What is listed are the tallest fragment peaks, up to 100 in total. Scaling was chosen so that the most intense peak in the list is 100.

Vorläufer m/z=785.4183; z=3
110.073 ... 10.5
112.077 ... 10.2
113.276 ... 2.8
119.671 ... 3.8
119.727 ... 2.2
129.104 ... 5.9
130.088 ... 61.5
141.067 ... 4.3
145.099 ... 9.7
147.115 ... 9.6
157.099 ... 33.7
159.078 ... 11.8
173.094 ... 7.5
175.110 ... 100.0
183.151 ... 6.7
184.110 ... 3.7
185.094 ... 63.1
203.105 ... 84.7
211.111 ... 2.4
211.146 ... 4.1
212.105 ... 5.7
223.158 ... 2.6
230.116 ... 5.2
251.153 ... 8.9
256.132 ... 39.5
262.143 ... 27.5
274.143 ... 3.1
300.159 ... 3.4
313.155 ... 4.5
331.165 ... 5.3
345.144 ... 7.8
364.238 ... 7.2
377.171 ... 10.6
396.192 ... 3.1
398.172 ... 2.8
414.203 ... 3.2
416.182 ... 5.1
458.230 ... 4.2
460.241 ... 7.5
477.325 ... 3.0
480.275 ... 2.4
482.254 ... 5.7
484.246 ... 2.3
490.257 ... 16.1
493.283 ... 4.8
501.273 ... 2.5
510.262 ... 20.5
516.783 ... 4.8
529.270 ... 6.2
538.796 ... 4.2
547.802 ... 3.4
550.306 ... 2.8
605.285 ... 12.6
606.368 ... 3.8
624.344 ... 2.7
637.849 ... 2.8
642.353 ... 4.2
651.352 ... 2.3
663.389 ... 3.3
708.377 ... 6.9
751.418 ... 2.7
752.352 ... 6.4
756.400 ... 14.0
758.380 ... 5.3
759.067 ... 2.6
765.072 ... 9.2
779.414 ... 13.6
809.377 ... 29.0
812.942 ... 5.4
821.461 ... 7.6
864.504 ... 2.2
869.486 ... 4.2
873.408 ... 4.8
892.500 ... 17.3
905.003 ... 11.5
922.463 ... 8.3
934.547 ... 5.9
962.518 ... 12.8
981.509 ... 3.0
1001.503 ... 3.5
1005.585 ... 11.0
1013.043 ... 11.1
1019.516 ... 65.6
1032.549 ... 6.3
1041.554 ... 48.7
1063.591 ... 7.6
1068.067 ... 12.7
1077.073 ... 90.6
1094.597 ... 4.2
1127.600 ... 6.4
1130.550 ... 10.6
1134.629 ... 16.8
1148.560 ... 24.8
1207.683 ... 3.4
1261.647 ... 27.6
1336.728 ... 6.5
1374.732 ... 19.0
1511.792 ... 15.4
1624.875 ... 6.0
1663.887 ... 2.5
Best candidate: TTAGTNAILHLIEPLGFDLDDK (0.90)
Modifications: none
Chemical formula: C105H168N26O35
Calculated mass: 2353.2165 Da
Share of listed intensity explained: 68%
Cleavages seen: 19 of 21
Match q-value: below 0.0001
Source protein: Putative tRNA (cytidine(34)-2'-O)-methyltransferase (C122C_1813, A0ABM9V2H6)
Position in protein: 22-43
Order not shown by the fragments: T5-N6
Explained peaks: 110.073 -> imm(H), 129.104 -> y1-H2O, 130.088 -> y1-NH3, 141.067 -> int(GT-H2O), 145.099 -> int(TA-CO), 147.115 -> y1, 159.078 -> int(GT), 173.094 -> int(TA), 175.110 -> a2, 183.151 -> int(PL-CO), 185.094 -> b2-H2O, 203.105 -> b2, 211.146 -> int(PL), 212.105 -> int(TAG-H2O), 223.158 -> int(LH-CO), 230.116 -> int(TAG), 251.153 -> int(LH), 256.132 -> b3-H2O, 262.143 -> y2, 274.143 -> b3, 313.155 -> b4-H2O, 331.165 -> b4, 364.238 -> int(ILH), 377.171 -> y3, 414.203 -> b5-H2O, 477.325 -> int(ILHL), 482.254 -> b10-NH3++, 490.257 -> y4, 493.283 -> int(HLIE), 510.262 -> y9++, 538.796 -> b11-NH3++, 605.285 -> y5, 752.352 -> y6, 756.400 -> y13++, 779.414 -> precursor-H2O+++, 809.377 -> y7, 812.942 -> y14++, 869.486 -> y15++, 905.003 -> y16++, 922.463 -> y8, 962.518 -> b10-H2O, 1001.503 -> y9-H2O, 1019.516 -> y9, 1032.549 -> y19-NH3++, 1068.067 -> y20-NH3++, 1130.550 -> y10-H2O, 1148.560 -> y10, 1261.647 -> y11, 1374.732 -> y12, 1511.792 -> y13, 1624.875 -> y14

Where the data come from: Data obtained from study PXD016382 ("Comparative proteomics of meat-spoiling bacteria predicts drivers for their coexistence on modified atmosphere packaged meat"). Conditions of this sample: material: bacterial cells; medium: meat simulation medium; time: exponential growth phase. The protease here was trypsin. The fragmentation method was HCD, and the measurements were made on Q Exactive HF-X.